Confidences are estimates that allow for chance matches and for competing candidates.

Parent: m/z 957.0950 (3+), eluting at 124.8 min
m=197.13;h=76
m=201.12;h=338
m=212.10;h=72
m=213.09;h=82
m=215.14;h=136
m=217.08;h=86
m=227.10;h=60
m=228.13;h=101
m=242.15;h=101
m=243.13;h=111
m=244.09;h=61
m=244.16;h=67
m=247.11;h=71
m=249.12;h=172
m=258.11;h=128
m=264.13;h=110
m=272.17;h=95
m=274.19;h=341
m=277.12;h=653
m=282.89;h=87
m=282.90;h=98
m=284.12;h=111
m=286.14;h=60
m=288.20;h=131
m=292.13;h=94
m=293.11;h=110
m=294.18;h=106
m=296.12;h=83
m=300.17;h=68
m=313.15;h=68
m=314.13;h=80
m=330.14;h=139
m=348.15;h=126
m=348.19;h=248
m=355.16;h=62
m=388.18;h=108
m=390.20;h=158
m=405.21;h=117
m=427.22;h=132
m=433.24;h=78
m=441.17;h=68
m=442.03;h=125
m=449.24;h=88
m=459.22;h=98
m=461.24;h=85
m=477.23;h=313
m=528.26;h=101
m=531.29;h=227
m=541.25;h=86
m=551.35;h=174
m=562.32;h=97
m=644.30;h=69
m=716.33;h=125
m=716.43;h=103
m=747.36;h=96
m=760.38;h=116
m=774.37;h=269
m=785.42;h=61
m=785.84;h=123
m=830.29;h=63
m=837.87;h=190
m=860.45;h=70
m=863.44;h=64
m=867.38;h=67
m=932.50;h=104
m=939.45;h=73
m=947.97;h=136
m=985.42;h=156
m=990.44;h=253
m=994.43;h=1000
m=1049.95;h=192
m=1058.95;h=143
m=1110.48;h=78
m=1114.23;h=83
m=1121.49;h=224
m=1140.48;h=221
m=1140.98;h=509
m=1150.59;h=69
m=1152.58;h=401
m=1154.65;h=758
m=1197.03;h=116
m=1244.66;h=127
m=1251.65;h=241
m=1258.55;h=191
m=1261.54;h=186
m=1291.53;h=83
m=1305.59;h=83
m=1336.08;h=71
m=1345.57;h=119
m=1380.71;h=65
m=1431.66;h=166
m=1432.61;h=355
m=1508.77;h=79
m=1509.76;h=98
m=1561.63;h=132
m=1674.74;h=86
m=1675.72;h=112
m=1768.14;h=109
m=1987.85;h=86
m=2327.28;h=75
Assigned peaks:
y17++ 994.43
y19++ isotope 1140.98
y12 1432.61
b2 201.12
b4 477.23
y6 774.37
y8 990.44
b3 348.19
y4 531.29
y9 1121.49
y19++ 1140.48
y18-H2O++ 1049.95
y10 1258.55
y14++ 837.87
y21++ 1261.54
internal IFE 390.20
y17-H2O++ 985.42
y18++ 1058.95
internal PSEL 427.22
y13 1561.63
y2 288.20
y11 1345.57
y20++ 1197.03
b4-H2O 459.22
a4 449.24
y14 1674.74
y17 1987.85
internal EPS-H2O 296.12
b22++ 1291.53
internal EPS 314.13
internal ESSH 441.17
Rank 1: SIFEIYEPSELESSHMTDQDNEIR [99%]
PTMs: none
Formula: C122H185N31O47S
Precursor error: -4.5 ppm
Share of listed intensity explained: 43%
Bonds covered: 16 of 23
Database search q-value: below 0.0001
Protein match: Transcription elongation factor SPT6 (SUPT6H, A0A671U1N2)
Organism: Sparus aurata
Observed mass: 2868.263 Da

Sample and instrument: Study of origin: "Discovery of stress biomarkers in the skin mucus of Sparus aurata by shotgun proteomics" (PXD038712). Organism(s): Sparus aurata. Recorded for this sample: material: skin mucus; treatment: hypoxia. The protein sample was treated with trypsin for digestion. Instrument | Q Exactive.